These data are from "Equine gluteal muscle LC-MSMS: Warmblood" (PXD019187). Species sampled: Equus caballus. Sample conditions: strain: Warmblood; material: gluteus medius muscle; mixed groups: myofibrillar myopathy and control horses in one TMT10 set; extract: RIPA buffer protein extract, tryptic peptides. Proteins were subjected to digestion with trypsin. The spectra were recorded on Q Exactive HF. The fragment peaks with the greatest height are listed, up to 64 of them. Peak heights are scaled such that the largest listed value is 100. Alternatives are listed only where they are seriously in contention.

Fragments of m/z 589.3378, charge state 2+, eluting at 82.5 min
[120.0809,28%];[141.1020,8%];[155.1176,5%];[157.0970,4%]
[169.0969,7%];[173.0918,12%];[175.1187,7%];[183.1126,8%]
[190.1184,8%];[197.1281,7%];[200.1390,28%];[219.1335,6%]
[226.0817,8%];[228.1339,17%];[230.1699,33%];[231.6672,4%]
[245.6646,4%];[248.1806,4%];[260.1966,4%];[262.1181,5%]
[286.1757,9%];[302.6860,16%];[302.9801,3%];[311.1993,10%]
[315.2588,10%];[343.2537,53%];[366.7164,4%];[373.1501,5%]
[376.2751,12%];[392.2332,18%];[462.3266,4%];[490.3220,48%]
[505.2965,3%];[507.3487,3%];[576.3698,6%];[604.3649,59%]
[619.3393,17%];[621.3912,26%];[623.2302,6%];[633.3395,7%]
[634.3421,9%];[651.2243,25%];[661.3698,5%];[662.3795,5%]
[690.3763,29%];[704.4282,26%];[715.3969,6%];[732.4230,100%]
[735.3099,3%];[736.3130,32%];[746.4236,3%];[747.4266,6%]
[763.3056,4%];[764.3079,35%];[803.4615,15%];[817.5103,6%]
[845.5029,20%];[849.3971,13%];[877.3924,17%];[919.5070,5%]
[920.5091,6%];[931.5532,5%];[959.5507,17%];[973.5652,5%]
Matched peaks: imm. F 120.0809; y2+ 219.1335; whole tag 230.1699; a1+ 315.2588; b1+ 343.2537; a2+ 462.3266; b2+ 490.3220; a3+ 576.3698; b3+ 604.3649; a4+ 704.4282; b4-NH3+ 715.3969; b4+ 732.4230; a5+ 817.5103; b5+ 845.5029; a6+ 931.5532; b6+ 959.5507
Possible identities:
- (tmt)-LFNQINIS: firm
Mods: a TMT 6/10/11-plex tag on the N-terminus | Molecular formula: C51[13C]4H89N12[15N]O15 | Calculated mass: 1176.6706 Da | Share of listed intensity explained: 46% | Backbone bonds with an ion: 6 of 7 | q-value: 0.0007